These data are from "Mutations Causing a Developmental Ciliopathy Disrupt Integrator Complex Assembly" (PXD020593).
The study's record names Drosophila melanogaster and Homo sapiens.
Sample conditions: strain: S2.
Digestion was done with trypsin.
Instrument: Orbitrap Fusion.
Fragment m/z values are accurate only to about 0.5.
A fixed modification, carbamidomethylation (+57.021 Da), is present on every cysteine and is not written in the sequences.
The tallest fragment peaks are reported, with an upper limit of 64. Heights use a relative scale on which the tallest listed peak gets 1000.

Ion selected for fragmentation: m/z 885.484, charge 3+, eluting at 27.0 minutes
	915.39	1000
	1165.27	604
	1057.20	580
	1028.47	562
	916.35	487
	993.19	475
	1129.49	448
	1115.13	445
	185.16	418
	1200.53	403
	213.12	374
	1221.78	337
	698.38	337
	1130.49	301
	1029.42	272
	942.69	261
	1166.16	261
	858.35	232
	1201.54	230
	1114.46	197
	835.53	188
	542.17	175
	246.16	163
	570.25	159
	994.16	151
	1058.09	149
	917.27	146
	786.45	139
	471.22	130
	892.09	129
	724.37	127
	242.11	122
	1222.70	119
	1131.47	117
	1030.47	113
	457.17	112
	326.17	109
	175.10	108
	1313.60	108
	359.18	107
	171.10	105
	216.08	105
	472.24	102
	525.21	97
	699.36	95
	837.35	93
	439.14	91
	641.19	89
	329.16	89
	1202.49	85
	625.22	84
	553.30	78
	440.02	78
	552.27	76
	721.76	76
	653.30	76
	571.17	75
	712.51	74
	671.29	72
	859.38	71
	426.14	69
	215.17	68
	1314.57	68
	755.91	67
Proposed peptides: {"VILTDGATTIVQTRPGETVGELVER": "99%"}
Monoisotopic mass: 2653.4287 Da
Observed mass: 2653.430 Da
Fragment ions:
175.10  y1
671.29  y12^2
721.76  y13^2
835.53  y15^2
892.09  y16^2
942.69  y17^2
993.19  y18^2
1028.47  y19^2
1057.20  y20^2
1114.46  y21^2
1165.27  y22^2
1221.78  y23^2
213.12  b2
326.17  b3
542.17  b5
1313.60  b13
185.16  a2
1314.57  b13 iso1